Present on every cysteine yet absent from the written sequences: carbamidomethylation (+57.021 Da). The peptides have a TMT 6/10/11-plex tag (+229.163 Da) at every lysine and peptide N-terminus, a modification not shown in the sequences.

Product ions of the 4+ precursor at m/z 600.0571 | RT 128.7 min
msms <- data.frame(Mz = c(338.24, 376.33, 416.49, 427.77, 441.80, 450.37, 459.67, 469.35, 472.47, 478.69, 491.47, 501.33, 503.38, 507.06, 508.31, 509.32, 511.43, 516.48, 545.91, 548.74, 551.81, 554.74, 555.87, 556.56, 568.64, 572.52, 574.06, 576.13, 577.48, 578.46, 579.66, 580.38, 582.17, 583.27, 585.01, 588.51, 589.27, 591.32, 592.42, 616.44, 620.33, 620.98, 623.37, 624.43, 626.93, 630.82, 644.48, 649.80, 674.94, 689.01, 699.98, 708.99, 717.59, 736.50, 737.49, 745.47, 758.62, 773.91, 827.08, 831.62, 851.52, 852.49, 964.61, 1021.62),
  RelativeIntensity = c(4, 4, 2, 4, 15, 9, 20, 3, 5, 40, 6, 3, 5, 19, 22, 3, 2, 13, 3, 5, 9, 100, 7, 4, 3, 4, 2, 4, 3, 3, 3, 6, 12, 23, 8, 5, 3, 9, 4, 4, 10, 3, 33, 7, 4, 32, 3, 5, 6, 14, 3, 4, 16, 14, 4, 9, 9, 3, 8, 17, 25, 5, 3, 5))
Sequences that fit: {"LCIEHVEEHGLDIDGIYR": "near certain"}
Molecular formula: C102[13C]4H166N27[15N]O33S; Intensity explained: 71%; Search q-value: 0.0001; Residues whose order the peaks leave open: L1-C2, V6-E7, G15-I16, Y17-R18
Fragment assignments: 338.24 = y2 | 441.80 = b5^2 | 459.67 = b9^3 | 478.69 = b10^3 | 503.38 = b2 | 508.31 = y4 | 509.32 = y4+i | 511.43 = y9^2 | 516.48 = b11^3 | 551.81 = y14^3 | 554.74 = b12^3 | 588.51 = a3 | 616.44 = b3 | 620.33 = b8^2 | 623.37 = y5 | 624.43 = y5+i | 630.82 = b14^3 | 644.48 = y11^2 | 689.01 = b9^2 | 717.59 = b10^2 | 736.50 = y6 | 737.49 = y6+i | 745.47 = b4 | 758.62 = y13^2 | 773.91 = b11^2 | 827.08 = y14^2 | 831.62 = b12^2 | 851.52 = y7 | 852.49 = y7+i | 964.61 = y8 | 1021.62 = y9

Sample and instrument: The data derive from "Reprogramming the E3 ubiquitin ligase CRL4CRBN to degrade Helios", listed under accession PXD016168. Species: Homo sapiens. Proteolysis: trypsin. The instrument was Orbitrap Fusion Lumos, and the fragmentation method was CID. MS2 resolution: low (0.5 m/z tolerance).